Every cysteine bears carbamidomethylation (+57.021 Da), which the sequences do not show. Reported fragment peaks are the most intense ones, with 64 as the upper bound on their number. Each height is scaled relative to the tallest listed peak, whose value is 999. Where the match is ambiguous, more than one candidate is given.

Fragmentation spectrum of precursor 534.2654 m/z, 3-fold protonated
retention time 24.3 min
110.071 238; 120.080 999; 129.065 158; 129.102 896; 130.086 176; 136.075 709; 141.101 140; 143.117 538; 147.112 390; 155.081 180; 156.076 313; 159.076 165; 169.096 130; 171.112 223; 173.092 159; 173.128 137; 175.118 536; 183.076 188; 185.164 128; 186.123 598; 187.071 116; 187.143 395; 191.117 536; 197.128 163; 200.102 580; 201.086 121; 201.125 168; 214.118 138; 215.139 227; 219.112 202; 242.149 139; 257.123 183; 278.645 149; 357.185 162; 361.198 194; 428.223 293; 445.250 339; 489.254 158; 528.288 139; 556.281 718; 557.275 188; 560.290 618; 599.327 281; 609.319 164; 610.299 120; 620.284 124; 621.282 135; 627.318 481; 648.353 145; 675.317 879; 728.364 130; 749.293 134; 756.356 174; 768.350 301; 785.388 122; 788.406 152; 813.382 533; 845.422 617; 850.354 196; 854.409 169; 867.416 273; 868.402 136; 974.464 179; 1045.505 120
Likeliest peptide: RAEAQAEGLDAQWR
Match confidence: high
Mass error: -0.6 ppm
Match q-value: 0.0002
Measured neutral mass: 1599.774 Da
Fragment ions: 175.118: y1; 278.645: b5^2; 357.185: b3; 361.198: y2; 428.223: b4; 489.254: y3; 528.288: a5; 556.281: b5; 560.290: y4; 599.327: a6; 627.318: b6; 675.317: y5; 728.364: a7; 756.356: b7; 785.388: a8; 788.406: y6; 813.382: b8; 845.422: y7; 974.464: y8; 1045.505: y9

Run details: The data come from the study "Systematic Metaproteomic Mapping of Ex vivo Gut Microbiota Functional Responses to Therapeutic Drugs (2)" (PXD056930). Sample conditions: organism: human gut metagenome; material: feces (ex vivo cultured gut microbiota). Proteolysis: trypsin. Spectra were acquired by HCD fragmentation; the instrument was Orbitrap Exploris 480.